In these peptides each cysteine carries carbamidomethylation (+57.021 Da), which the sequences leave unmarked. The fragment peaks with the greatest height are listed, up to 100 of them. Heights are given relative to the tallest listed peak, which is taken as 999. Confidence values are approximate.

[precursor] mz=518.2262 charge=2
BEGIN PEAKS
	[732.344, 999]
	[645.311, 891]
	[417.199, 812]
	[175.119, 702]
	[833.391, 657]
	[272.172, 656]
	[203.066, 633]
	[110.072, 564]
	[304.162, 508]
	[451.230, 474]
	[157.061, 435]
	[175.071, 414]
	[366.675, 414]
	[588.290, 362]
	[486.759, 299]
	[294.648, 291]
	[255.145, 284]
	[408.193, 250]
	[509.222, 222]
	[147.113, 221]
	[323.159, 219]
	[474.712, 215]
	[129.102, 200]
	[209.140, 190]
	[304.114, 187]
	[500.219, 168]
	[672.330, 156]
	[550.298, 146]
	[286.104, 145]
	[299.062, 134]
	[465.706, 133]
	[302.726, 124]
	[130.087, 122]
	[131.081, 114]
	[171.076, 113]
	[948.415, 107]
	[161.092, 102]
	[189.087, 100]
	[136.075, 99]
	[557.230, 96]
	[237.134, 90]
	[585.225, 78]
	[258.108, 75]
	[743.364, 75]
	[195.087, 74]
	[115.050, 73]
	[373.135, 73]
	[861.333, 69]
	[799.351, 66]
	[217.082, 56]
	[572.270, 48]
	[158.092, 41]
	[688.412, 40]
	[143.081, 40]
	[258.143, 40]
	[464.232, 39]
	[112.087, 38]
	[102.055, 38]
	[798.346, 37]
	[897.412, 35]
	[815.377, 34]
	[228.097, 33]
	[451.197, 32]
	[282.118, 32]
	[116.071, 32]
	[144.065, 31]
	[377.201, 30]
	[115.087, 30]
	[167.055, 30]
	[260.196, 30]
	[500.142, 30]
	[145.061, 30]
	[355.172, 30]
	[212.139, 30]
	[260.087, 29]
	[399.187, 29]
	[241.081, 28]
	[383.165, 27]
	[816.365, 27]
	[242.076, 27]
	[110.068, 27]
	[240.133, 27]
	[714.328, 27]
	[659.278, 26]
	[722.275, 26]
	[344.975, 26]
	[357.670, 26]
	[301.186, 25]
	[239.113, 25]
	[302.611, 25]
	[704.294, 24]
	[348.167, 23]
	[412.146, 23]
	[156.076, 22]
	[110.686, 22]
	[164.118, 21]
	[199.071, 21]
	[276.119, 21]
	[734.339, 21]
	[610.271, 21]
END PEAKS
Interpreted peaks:
175.119 → y_1 +R
304.162 → y_2 +E
451.230 → y_3 +F
588.290 → y_4 +H
294.648 → y_4++
645.311 → y_5 +G
323.159 → y_5++
732.344 → y_6 +S
366.675 → y_6++
833.391 → y_7 +T
417.199 → y_7++
948.415 → y_8 +D
474.712 → y_8++
203.066 → b_2 +SD
304.114 → b_3 +T
585.225 → b_6 +SGH
861.333 → b_8 +FE
158.092 → y_1-NH3
714.328 → y_6-H2O
357.670 → y_6-H2O++
815.377 → y_7-H2O
816.365 → y_7-NH3
408.193 → y_7-H2O++
465.706 → y_8-H2O++
286.104 → b_3-H2O
373.135 → b_4-H2O
175.071 → a_2
276.119 → a_3
557.230 → a_6
509.222 → parent-H2O++
145.061 → int SG
161.092 → int TS-CO
171.076 → int TS-H2O
189.087 → int TS
195.087 → int GH
199.071 → int DT-H2O
217.082 → int DT
282.118 → int SGH
383.165 → int TSGH
102.055 → immonium E
110.072 → immonium H
112.087 → immonium R-NH3
Assignment: SDTSGHFER
Confidence in the match: 70%
Other contenders: SDTSGHFQ[Deamidated]R, probability 20%
More than one sequence is compatible with the scan.
Precursor neutral mass: 1034.438 Da

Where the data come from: Organism of origin: Homo sapiens. The sample: material: saliva; clinical group: healthy; fraction: 4. Peptides were generated by digestion with trypsin. Peptide fragmentation: HCD.